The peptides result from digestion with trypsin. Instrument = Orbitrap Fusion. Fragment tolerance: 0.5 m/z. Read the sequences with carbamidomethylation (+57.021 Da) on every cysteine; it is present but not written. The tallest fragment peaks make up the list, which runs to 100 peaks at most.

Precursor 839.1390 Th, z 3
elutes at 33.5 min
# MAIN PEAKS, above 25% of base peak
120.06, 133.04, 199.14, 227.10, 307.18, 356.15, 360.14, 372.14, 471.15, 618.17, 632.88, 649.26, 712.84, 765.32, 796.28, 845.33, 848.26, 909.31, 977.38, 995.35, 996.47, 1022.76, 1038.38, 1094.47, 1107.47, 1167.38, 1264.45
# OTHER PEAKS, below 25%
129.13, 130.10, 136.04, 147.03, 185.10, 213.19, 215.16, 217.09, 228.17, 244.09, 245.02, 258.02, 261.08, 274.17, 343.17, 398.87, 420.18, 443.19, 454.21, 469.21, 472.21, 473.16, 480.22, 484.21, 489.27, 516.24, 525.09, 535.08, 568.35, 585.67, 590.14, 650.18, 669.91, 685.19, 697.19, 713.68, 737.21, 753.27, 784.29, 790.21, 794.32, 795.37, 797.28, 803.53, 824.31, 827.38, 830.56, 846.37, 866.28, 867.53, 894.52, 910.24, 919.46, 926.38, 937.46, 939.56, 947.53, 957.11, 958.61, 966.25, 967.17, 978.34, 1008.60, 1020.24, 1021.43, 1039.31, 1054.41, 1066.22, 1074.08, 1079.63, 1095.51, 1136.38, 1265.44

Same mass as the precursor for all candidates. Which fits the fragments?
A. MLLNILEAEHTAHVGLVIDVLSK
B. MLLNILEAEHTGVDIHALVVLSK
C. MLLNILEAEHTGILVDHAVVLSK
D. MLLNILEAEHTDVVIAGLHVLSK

D

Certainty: 99%
Annotated peaks:
y(1)-H2O: 129.13
y(1): 147.03
a(2) or y(2)-NH3: 217.09
b(2)-H2O: 227.10
b(2): 245.02
b(4)-H2O: 454.21
y(11)^2 or b(5)-NH3: 568.35
y(7): 753.27
b(14)^2: 790.21
y(8): 824.31
b(7): 827.38
y(16)^2: 845.33
y(17)^2: 909.31
y(9): 937.46
y(18)^2: 966.25
b(18)^2: 967.17
y(19)^2: 1022.76
y(20)^2: 1079.63
y(21)^2: 1136.38